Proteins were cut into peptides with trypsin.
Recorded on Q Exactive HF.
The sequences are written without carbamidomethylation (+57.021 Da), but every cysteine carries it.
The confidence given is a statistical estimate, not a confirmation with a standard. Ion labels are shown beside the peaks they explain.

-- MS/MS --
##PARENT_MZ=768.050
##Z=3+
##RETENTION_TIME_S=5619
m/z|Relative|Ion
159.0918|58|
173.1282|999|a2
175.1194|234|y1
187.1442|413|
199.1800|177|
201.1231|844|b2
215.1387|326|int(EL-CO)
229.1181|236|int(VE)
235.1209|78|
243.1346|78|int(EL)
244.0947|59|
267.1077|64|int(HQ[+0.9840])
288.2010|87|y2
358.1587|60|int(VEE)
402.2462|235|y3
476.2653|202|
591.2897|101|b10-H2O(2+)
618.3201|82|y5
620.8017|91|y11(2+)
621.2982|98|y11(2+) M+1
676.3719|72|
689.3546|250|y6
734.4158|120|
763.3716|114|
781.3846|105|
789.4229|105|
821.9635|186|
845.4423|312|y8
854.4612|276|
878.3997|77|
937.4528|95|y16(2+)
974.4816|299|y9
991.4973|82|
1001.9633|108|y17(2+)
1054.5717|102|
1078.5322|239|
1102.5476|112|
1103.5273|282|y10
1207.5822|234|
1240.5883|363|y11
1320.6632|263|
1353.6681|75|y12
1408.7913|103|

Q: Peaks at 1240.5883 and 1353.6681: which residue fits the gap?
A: For a gap of 113.0798, the match is leucine or isoleucine (L/I), with residue mass 113.0841.

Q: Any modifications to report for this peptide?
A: Yes - deamidation on Q11.

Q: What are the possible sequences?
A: SLVEELDYLHQ[+0.9840]EGVATDNLR
Confidence: secure

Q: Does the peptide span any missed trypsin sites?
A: None.

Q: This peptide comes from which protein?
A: Adenylosuccinate synthetase (purA, Q8DW14), residues 78 to 97.